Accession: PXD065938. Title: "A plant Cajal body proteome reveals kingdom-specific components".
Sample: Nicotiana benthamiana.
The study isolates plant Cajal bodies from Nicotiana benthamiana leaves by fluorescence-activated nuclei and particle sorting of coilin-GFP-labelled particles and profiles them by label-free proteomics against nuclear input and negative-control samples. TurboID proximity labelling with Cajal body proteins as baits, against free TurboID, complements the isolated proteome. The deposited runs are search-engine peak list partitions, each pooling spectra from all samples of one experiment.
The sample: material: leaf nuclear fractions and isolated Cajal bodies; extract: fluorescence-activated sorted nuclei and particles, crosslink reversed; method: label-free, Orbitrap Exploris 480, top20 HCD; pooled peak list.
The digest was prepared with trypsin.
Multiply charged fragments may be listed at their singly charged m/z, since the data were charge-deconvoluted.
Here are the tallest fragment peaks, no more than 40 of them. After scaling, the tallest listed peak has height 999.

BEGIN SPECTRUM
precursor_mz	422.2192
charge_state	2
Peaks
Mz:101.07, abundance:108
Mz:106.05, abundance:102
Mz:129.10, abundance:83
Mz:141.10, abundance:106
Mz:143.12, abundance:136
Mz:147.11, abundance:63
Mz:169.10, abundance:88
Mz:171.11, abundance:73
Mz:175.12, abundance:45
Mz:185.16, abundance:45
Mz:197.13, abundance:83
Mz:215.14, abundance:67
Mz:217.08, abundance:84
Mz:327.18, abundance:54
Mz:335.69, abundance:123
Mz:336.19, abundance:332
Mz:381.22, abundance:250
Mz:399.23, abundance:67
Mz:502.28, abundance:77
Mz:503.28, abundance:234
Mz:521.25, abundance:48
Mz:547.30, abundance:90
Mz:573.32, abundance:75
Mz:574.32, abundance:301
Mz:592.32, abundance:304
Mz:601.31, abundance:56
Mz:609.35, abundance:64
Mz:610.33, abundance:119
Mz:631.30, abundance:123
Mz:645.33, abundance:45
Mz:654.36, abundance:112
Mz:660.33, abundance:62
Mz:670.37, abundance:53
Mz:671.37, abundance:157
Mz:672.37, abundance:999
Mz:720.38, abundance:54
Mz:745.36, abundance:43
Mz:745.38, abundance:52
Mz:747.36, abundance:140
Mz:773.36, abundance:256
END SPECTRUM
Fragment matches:
* 106.05 = y1
* 601.31 = y5
* 399.23 = b3
* 610.33 = b5
* 217.08 = y2-NH3
* 381.22 = b3-H2O
* 592.32 = b5-H2O
* 720.38 = b6-H2O
* 215.14 = a2
* 101.07 = Imm-Q
Match: ELRPNQS - fairly high, 95%
Elemental formula: C34H58N12O13
Error: -0.9 ppm
Explained intensity: 23%
Residues the ladder does not order: E1-L2, P4-N5